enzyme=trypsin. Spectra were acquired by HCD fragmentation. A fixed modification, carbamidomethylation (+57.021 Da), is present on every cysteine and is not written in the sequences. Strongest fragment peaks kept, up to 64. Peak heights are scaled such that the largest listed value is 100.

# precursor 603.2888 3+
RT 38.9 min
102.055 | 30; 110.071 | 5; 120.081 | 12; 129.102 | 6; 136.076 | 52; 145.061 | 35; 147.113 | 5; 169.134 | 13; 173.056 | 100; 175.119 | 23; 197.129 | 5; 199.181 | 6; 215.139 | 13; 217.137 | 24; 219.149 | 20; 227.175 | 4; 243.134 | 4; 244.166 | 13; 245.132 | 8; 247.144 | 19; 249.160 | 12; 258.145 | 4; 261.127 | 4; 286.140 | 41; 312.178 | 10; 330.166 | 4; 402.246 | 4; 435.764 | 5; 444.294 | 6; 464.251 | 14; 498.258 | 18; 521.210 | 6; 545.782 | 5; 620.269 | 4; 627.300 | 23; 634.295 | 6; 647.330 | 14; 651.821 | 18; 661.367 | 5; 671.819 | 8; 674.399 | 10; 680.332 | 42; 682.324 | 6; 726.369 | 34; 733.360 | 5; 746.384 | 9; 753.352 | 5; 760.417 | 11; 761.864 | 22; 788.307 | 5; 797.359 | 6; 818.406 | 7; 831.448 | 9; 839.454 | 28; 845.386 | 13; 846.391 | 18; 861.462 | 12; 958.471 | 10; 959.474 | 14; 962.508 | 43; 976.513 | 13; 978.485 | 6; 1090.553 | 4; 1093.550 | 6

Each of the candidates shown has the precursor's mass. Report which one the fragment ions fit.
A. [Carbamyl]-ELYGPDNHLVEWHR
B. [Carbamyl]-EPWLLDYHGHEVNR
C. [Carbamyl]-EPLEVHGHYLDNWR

Option A, [Carbamyl]-ELYGPDNHLVEWHR.

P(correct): 99%
Interpreted peaks:
imm. E 102.055
imm. H 110.071
imm. Y 136.076
a1 145.061
b1 173.056
y1 175.119
a2 258.145
b2 286.140
y2 312.178
y3 498.258
y8++ 545.782
y4 627.300
y10++ 651.821
y11-NH3++ 671.819
y11++ 680.332
y5 726.369
y12-NH3++ 753.352
y12++ 761.864
y13++ 818.406
y6 839.454
y7 976.513
y8 1090.553
Further peaks fit a co-eluting peptide: VFIYSMPGYK, 2+, precursor 602.81. Ions: y1 147.113, b2 247.144, y4 464.251, y6 682.324, y7 845.386, y8 958.471